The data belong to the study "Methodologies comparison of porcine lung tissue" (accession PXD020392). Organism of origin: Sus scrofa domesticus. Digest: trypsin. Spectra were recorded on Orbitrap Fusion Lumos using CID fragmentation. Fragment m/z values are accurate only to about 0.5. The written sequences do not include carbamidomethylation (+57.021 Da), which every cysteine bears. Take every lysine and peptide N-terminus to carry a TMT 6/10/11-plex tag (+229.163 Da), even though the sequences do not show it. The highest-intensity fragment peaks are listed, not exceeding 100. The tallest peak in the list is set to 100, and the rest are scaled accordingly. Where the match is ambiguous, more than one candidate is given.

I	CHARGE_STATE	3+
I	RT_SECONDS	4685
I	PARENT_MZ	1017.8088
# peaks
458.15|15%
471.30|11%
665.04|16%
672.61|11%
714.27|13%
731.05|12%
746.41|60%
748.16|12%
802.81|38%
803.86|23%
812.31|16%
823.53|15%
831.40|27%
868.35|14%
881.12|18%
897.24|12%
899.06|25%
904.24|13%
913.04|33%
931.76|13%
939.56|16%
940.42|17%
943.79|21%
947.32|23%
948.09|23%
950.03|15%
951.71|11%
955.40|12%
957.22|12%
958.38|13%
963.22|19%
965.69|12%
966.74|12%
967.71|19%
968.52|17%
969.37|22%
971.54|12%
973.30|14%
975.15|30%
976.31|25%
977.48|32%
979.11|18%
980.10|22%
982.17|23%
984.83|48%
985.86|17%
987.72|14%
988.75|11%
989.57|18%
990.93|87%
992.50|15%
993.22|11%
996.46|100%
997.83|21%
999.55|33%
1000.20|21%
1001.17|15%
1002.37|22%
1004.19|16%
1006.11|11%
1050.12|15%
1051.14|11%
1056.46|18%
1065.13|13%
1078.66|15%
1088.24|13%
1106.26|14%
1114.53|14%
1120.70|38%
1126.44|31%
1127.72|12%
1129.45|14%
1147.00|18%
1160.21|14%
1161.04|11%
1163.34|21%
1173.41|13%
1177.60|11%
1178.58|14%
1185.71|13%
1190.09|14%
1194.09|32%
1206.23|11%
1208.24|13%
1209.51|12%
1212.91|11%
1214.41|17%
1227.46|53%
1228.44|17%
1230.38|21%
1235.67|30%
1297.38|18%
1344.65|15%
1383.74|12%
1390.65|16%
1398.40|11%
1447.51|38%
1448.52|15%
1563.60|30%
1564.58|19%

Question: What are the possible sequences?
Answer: LDWSHNFTNM[Oxidation]LGYTDAQFTELM[Oxidation]R (prob. 99%)

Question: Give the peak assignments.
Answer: 746.41 is b10 2+ | 1227.46 is y10 | 1120.70 is b17 2+ | 1447.51 is y12 | 802.81 is b11 2+ | 913.04 is b13 2+ | 1194.09 is b18 2+ | 1126.44 is y9 | 831.40 is b12 2+ | 1230.38 is b8 | 1056.46 is b16 2+ | 1297.38 is y21 2+ | 940.42 is y7 | 1228.44 is y10 isotope | 812.31 is y6 | 665.04 is y5 | 1390.65 is y11 | 1448.52 is y12 isotope | 1344.65 is b9 | 458.15 is b2 | 868.35 is b5 | 1129.45 is b7